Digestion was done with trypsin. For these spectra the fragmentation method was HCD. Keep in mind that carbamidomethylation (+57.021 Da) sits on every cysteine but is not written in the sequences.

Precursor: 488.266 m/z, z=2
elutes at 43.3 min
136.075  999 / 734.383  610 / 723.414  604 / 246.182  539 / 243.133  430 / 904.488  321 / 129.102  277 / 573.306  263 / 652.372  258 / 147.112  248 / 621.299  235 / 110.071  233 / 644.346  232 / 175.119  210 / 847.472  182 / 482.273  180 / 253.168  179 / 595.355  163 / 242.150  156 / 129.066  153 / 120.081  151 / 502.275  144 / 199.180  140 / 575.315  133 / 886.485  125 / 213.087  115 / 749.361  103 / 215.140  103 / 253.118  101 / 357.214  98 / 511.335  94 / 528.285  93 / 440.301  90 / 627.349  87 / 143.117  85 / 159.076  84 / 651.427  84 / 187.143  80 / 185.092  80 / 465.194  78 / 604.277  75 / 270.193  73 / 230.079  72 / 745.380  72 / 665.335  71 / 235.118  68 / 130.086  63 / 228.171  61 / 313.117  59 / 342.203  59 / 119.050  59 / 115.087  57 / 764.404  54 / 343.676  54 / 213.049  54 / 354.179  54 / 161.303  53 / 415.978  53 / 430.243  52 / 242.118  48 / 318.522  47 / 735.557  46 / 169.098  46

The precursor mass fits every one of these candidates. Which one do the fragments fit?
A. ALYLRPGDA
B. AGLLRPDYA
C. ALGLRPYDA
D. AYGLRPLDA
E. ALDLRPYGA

Choose B, AGLLRPDYA. Matched ions (b and y): 2 for A, 11 for B, 7 for C, 2 for D and 2 for E.

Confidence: near certain
Labelled peaks: [(136.08, "immonium Y"), (734.38, "y6"), (723.41, "b7"), (904.49, "y8"), (621.30, "y5"), (847.47, "y7"), (482.27, "internal LRPD"), (242.15, "b3"), (129.07, "b2"), (886.49, "b8"), (253.12, "y2"), (511.34, "b5"), (440.30, "internal GLLR"), (465.19, "y4"), (604.28, "y5-NH3")]